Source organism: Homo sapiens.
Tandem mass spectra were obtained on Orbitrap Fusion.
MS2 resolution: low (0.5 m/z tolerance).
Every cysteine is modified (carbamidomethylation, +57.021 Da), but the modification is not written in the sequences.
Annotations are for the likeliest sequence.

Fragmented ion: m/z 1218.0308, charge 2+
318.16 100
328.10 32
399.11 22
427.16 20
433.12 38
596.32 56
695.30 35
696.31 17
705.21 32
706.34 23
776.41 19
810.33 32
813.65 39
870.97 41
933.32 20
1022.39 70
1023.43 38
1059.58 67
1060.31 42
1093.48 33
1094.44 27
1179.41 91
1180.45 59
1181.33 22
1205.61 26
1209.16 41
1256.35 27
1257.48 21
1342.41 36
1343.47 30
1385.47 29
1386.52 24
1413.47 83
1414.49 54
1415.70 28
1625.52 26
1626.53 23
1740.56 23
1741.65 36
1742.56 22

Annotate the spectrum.
y(2)+ 318.16
y(3)+ 433.12
y(4)+ 596.32
y(5)+ 695.30
y(6)+ 810.33
y(8)+ 1022.39
y(9)+ 1093.48
y(10)+ 1256.35
b(7)+ 933.32
b(9)+ 1179.41
b(10)+ 1342.41
b(11)+ 1413.47
b(13)+ 1625.52
b(14)+ 1740.56
b(14)++ 870.97
b(17)++ 1059.58
a(6)+ 776.41
a(11)+ 1385.47
parent-H2O++ 1209.16
y(5)+ isotope 696.31
y(8)+ isotope 1023.43
y(9)+ isotope 1094.44
b(9)+ isotope 1180.45
y(10)+ isotope 1257.48
b(10)+ isotope 1343.47
b(11)+ isotope 1414.49
b(13)+ isotope 1626.53

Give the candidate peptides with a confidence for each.
- K[+8.0142]R[+10.0083]DQEEEMDYAPDDVYDYK[+8.0142]	0.99

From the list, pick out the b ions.
b7, b9, b10, b11, b13, b14 and b17.

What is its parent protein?
RNA polymerase II-associated factor 1 homolog (PAF1, Q8N7H5), residues 272 to 290.

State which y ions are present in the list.
y2, y3, y4, y5, y6, y8, y9 and y10.